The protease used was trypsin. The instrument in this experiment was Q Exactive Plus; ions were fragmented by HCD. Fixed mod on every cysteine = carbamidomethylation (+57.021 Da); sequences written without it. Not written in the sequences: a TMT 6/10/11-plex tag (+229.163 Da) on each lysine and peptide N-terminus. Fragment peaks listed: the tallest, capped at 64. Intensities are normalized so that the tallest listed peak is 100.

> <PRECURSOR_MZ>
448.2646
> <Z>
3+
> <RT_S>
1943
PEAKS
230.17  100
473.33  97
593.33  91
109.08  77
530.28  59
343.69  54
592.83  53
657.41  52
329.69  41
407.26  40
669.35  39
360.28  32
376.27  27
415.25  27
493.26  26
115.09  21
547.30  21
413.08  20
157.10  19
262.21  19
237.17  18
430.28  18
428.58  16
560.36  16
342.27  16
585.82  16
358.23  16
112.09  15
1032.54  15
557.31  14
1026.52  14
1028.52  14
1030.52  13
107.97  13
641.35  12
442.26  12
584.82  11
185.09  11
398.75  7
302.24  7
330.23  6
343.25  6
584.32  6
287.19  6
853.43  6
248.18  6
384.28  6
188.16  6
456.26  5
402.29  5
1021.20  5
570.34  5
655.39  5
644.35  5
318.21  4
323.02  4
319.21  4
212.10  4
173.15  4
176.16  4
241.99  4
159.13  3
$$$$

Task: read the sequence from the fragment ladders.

The precursor ion at m/z 448.2646 carries charge 3+, so its neutral mass is 1341.772 Da.

y ladder as read from the C-terminus, with water plus a proton (19.018) as the base:
y1 376.27: +357.25 = K(+229.16)
y2 473.33: +97.06 = P
y3 560.36: +87.03 = S
y4 657.41: +97.05 = P
Gap between the last y ion and the whole peptide (MH+): 685.37 = residues left unassigned

The b series is read from the N-terminus and starts from a proton (1.007):
b1 287.19: +286.18 = G with the terminal +229.16
b2 358.23: +71.04 = A
b3 415.25: +57.02 = G
b4 530.28: +115.03 = D

b 530.28 plus y 657.41 differs from the neutral mass plus two protons by 156.10 = R

Match = GAGDRPSPK, mass (calc.) = 1341.777 Da.

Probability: 0.99
Peak assignments:
- intact tag, 230.17
- y2+, 473.33
- b4+, 530.28
- b5++, 343.69
- y4+, 657.41
- y5++, 407.26
- b5-NH3+, 669.35
- y1+, 376.27
- b3+, 415.25
- y2++, 237.17
- y3+, 560.36
- b2+, 358.23
- immonium R-NH3, 112.09
- precursor-H2O+++, 442.26
- y5-NH3++, 398.75
- a2+, 330.23
- b1+, 287.19
- b7-NH3+, 853.43
- y6-NH3++, 456.26